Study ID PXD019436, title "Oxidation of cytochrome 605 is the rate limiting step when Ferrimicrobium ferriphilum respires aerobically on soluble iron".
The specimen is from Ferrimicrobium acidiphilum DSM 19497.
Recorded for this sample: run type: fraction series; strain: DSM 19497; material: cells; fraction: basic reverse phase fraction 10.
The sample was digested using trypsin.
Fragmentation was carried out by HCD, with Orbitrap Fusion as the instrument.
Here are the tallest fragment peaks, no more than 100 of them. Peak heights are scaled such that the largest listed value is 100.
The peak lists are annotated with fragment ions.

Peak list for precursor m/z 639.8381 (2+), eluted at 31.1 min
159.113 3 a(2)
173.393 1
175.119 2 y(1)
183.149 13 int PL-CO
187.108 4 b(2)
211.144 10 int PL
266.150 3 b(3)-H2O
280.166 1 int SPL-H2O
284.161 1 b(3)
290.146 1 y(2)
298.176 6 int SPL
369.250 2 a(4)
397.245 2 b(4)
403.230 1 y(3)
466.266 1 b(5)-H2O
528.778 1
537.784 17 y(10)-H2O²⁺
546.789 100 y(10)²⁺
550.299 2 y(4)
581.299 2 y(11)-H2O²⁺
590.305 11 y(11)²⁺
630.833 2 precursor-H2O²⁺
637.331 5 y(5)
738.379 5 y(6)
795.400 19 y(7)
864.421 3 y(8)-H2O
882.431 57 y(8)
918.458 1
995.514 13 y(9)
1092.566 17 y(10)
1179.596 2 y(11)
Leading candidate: VSPLSGTSFIDR, probability 99%
Error: +0.1 ppm | Bond coverage: 11 of 11 | Taxon: Ferrimicrobium acidiphilum | Measured neutral mass: 1277.662 Da | Specificity: one end was not made by the enzyme